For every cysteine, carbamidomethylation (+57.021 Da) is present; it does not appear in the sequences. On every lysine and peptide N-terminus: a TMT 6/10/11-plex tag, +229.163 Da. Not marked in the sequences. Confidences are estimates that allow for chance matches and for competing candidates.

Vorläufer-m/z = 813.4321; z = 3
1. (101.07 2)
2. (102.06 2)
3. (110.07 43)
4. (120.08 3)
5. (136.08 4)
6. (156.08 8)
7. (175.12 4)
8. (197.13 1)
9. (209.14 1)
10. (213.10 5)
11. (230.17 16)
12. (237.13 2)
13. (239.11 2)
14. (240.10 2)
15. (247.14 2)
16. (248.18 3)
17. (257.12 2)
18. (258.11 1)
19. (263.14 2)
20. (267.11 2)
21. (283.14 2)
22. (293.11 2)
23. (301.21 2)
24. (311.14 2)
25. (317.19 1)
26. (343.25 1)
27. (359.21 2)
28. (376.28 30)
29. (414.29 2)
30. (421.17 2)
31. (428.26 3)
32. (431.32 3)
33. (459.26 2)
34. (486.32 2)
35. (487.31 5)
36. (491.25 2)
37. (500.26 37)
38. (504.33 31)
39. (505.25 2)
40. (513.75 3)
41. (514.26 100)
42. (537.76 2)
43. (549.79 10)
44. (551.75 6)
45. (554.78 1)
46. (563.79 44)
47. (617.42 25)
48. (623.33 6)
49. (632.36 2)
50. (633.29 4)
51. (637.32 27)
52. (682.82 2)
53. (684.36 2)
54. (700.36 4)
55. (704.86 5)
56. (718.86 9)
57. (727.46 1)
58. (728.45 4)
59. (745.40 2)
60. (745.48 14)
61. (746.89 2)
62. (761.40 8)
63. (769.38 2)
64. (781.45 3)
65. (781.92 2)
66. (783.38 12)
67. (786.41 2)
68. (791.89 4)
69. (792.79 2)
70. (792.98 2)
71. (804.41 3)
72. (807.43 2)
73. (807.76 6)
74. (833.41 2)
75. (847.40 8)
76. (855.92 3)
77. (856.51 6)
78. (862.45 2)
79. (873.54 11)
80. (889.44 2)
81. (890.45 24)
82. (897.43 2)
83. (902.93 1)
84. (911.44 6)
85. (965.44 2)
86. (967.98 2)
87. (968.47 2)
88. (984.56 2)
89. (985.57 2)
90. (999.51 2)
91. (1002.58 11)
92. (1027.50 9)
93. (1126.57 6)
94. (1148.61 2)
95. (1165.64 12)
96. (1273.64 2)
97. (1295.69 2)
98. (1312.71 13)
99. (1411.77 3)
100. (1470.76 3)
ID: ALW(diox)EEHVFYEQQLQK
Est. probability: 0.90
Modifications: dioxidation on W3 | Chemical formula: C107[13C]8H170N24[15N]2O32 | Calculated monoisotopic mass: 2437.2684 Da | Mass error: +2.5 ppm | Matched intensity: 77% | Protein's organism: Oceanidesulfovibrio marinus | Measured neutral mass: 2437.274 Da
Explained peaks:
101.07: Q immonium
102.06: E immonium
110.07: H immonium
120.08: F immonium
136.08: Y immonium
209.14: int(HV-CO)
230.17: intact tag
237.13: int(HV)
239.11: int(EH-CO)
240.10: int(EQ-H2O)
247.14: int(VF)
257.12: int(QQ)
258.11: int(EQ)
267.11: int(EH)
283.14: int(FY-CO)
293.11: int(YE)
301.21: b1
311.14: int(FY)
376.28: y1
414.29: b2
421.17: int(YEQ)
486.32: y2-H2O
487.31: y2-NH3
504.33: y2
505.25: b6-H2O++
514.26: b6++
554.78: b7-H2O++
563.79: b7++
617.42: y3
632.36: b3
637.32: b8++
718.86: b9++
727.46: y4-H2O
728.45: y4-NH3
745.48: y4
761.40: b4
783.38: b10++
807.43: prec-H2O+++
807.76: prec-NH3+++
847.40: b11++
856.51: y5-NH3
862.45: a5
873.54: y5
890.45: b5
902.93: b12-NH3++
911.44: b12++
967.98: b13++
984.56: y6-H2O
999.51: a6
1002.58: y6
1027.50: b6
1126.57: b7
1148.61: y7-NH3
1165.64: y7
1273.64: b8
1312.71: y8
1411.77: y9

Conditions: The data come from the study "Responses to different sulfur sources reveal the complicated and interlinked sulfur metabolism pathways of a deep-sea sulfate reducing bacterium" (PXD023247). The material is from Oceanidesulfovibrio marinus. Conditions of this sample: run type: fraction series; strain: CS1; material: cells. Enzymatic digestion was performed using trypsin. How were the spectra acquired? On Q Exactive Plus, using HCD.